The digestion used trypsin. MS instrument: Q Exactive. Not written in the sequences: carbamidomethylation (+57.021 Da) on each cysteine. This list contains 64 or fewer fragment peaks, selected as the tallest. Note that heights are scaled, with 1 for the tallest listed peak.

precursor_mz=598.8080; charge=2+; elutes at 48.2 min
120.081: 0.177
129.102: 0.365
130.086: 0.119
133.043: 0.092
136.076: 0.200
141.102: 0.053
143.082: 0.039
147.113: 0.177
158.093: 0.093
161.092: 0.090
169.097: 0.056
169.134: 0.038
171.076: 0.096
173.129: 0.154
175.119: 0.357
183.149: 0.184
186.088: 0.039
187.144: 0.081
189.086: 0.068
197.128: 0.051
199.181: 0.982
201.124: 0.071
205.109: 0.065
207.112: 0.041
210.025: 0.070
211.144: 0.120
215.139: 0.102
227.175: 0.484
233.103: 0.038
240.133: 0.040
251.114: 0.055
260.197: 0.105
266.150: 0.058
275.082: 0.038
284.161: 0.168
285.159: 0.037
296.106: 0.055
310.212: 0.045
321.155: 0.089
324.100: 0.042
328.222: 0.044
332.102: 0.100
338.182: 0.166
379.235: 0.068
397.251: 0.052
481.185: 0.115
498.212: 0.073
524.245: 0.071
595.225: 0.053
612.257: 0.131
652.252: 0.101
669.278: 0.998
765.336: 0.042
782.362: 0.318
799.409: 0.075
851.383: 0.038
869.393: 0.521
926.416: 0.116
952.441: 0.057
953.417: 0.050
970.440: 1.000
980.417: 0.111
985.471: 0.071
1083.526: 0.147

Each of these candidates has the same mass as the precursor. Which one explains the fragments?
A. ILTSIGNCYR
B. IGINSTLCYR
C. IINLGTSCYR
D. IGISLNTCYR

Option A, ILTSIGNCYR. Tally of matched b and y ions: 11 for A, 4 for B, 6 for C and 4 for D.

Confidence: 0.99
Ions assigned: 970.440 -> y8, 669.278 -> y5, 199.181 -> a2, 869.393 -> y7, 227.175 -> b2, 175.119 -> y1, 782.362 -> y6, 136.076 -> immonium Y, 338.182 -> y2, 173.129 -> internal SI-CO, 1083.526 -> y9, 612.257 -> y4, 481.185 -> y3-NH3, 215.139 -> internal LT, 652.252 -> y5-NH3, 332.102 -> internal GNC, 171.076 -> internal TS-H2O, 158.093 -> y1-NH3, 133.043 -> immonium C(cam), 161.092 -> internal TS-CO, 321.155 -> y2-NH3, 187.144 -> internal LT-CO, 498.212 -> y3, 201.124 -> internal SI, 189.086 -> internal TS, 296.106 -> internal CY-CO, 595.225 -> y4-NH3, 197.128 -> internal LT-H2O, 953.417 -> y8-NH3, 310.212 -> b3-H2O, 328.222 -> b3, 324.100 -> internal CY, 765.336 -> y6-NH3, 275.082 -> internal NC, 851.383 -> y7-H2O